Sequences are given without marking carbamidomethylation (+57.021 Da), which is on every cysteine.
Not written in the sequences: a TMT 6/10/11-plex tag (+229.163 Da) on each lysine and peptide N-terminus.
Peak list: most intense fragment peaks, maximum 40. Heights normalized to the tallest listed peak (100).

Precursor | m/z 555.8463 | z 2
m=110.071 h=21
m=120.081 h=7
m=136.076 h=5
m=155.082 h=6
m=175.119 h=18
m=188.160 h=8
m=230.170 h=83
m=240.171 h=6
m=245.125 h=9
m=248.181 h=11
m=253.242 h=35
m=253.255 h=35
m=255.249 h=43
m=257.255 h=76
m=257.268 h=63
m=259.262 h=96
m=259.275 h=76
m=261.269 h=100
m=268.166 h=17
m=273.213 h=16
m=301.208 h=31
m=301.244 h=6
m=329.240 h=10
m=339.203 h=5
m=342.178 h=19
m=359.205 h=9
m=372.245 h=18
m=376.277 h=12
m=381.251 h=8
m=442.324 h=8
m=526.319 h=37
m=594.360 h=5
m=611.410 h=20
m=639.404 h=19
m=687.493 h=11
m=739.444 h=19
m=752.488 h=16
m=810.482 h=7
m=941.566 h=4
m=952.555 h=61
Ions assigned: 175.12 (y(1) +R), 359.21 (y(3) +PS), 739.44 (y(7)), 810.48 (y(8) +A), 301.21 (b(1) +A), 372.25 (b(2) +A), 526.32 (b(4) +PG), 639.40 (b(5) +I), 752.49 (b(6) +L), 245.13 (y(2)-NH3), 342.18 (y(3)-NH3), 273.21 (a(1)), 611.41 (a(5)), 268.17 (PGI internal), 339.20 (APGI internal), 381.25 (PGIL internal), 230.17 (tag ion)
Best hit: AAPGILPSR
Assignment confidence: 0.99
Could also be: nothing close
PTMs: only the fixed ones
Elemental formula: C47[13C]4H88N13[15N]O13
Error: +1.9 ppm
Bond coverage: 6 of 8
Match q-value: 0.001
From protein: Uncharacterized protein (MGAL_10B000545, A0A8B6EBI0)
Species: Mytilus galloprovincialis
Precursor neutral mass: 1109.678 Da
Residues the ladder does not order: P3-G4, P7-S8

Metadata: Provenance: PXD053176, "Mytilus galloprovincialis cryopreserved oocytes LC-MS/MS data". The biological source of the sample is Mytilus galloprovincialis. The sample: material: oocytes; multiplexed conditions: seawater control, DMSO 1.5 M, ethylene glycol 1.5 M, each cryoprotectant with flash freezing or monitored slow freezing; fraction: 6. Proteolysis: trypsin. Instrument: LTQ Orbitrap Elite.